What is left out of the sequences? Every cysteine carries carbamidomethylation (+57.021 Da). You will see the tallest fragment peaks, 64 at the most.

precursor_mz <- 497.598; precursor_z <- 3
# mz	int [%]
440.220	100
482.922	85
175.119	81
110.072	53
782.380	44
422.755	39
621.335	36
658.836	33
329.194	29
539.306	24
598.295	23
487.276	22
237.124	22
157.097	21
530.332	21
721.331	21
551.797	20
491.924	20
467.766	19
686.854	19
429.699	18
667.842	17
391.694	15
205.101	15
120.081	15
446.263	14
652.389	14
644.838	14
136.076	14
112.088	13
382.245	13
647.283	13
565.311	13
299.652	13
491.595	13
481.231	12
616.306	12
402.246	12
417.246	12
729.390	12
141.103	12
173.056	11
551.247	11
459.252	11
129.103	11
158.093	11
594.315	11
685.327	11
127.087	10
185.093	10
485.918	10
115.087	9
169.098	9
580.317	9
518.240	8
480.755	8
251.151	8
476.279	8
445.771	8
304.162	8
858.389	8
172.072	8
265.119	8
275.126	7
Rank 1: TMREEGTRLLER
Estimated probability: 99%
Also possible: none close
Chemical formula: C60H107N21O21S; Explained intensity: 33%; Cleavages seen: 7 of 11; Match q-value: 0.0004; Species: Candidatus Nitrospira; Neutral mass: 1489.772 Da; Order taken from the database: T1-R3, G6-R8
What each peak is:
- 175.119: y(1)
- 304.162: y(2)
- 417.246: y(3)
- 530.332: y(4)
- 422.755: y(7)++
- 487.276: y(8)++
- 551.797: y(9)++
- 518.240: b(4)
- 647.283: b(5)
- 481.231: b(8)++
- 594.315: b(10)++
- 658.836: b(11)++
- 158.093: y(1)-NH3
- 621.335: y(10)-NH3++
- 686.854: y(11)-NH3++
- 205.101: a(2)
- 491.595: p-H2O+++
- 491.924: p-NH3+++
- 112.088: immonium R-NH3

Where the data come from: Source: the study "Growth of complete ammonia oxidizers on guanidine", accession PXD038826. Species of origin: Candidatus Nitrospira inopinata. Proteomics of the comammox bacterium Nitrospira inopinata grown on guanidine or ammonium as sole substrate. The design compares protein expression between the two substrate treatments, with replicate cultures. Proteolysis was carried out with trypsin. Acquisition: HCD on Q Exactive HF.